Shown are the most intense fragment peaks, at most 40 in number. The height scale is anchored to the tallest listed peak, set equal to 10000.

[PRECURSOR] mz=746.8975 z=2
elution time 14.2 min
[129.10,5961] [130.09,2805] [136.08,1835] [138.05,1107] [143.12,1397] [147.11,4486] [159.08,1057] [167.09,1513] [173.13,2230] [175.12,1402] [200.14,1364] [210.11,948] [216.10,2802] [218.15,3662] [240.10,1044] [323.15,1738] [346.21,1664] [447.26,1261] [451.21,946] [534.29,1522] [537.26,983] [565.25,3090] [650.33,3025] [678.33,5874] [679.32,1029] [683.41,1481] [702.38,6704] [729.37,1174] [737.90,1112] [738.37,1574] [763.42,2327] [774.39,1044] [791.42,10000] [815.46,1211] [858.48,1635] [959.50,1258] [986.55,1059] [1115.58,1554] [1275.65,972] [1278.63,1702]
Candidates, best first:
1. GAH[+57.0215]QNIIPASTGAAK - 0.40
2. [+57.0215]-GAHQNIIPASTGAAK - 0.35
Too few site-determining ions to place the modification firmly.
Measured neutral mass: 1491.780 Da
Labelled peaks, taking the likeliest candidate: 791.42 (b7), 702.38 (y8), 129.10 (y1-H2O), 678.33 (b6), 147.11 (y1), 218.15 (y2), 565.25 (b5), 650.33 (a6), 130.09 (y1-NH3), 763.42 (a7), 323.15 (b3), 346.21 (y4), 534.29 (y6), 200.14 (y2-H2O), 447.26 (y5), 959.50 (b9), 815.46 (y9), 737.90 (precursor-H2O^2), 159.08 (AS internal), 774.39 (b7-NH3), 1275.65 (b13), 451.21 (b4)

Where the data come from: Digest: trypsin. MS2 spectra: HCD, acquired on Q Exactive HF.